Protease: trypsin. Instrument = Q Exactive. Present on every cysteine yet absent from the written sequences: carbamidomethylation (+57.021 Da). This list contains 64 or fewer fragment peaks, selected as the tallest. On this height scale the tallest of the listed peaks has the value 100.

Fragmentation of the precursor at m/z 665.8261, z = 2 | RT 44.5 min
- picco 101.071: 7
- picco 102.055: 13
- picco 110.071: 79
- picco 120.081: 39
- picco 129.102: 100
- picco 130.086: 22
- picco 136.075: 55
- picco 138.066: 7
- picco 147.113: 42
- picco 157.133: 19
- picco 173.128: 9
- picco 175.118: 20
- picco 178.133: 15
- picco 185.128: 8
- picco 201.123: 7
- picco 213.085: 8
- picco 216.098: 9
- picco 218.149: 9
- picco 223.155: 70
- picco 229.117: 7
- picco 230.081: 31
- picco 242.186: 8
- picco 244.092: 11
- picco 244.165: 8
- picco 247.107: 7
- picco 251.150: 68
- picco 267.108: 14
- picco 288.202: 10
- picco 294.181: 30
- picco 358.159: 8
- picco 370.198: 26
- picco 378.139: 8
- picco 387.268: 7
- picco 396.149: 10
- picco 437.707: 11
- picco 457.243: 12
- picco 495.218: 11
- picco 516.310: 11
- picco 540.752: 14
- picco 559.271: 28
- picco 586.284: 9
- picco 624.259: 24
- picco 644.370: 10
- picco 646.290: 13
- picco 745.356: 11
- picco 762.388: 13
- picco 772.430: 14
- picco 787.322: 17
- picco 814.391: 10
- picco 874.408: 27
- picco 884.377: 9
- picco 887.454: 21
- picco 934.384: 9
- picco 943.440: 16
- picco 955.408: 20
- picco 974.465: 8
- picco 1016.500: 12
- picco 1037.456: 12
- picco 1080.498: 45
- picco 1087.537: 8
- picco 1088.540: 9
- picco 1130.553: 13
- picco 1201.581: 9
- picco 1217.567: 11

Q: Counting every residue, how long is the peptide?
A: Number of residues: 10.

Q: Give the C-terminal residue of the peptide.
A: The residue is lysine (K).

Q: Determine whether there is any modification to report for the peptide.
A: No, none to report.

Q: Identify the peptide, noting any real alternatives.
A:
1. HLHEEVEYFK (confidence 0.99)

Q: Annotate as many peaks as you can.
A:
| m/z | ion |
|---|---|
| 129.102 | y1-H2O |
| 110.071 | imm H |
| 223.155 | a2 |
| 251.150 | b2 |
| 136.075 | imm Y |
| 1080.498 | y8 |
| 147.113 | y1 |
| 120.081 | imm F |
| 294.181 | y2 |
| 874.408 | b7 |
| 370.198 | b3-H2O |
| 130.086 | y1-NH3 |
| 943.440 | y7 |
| 267.108 | int HE |
| 540.752 | y8++ |
| 646.290 | b5 |
| 102.055 | imm E |
| 1037.456 | b8 |
| 457.243 | y3 |
| 745.356 | b6 |
| 437.707 | b7++ |
| 495.218 | int HEEV |
| 396.149 | int HEE |
| 814.391 | y6 |
| 586.284 | y4 |
| 378.139 | int HEE-H2O |
| 358.159 | int EEV |
| 229.117 | int EV |
| 201.123 | int EV-CO |

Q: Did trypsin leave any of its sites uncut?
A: None.

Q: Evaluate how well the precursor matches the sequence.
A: Expected m/z 665.8250; deviation +1.7 ppm.

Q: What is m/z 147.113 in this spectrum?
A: That's y1 at m/z 147.113, in other words the last residue (K), charge 1+.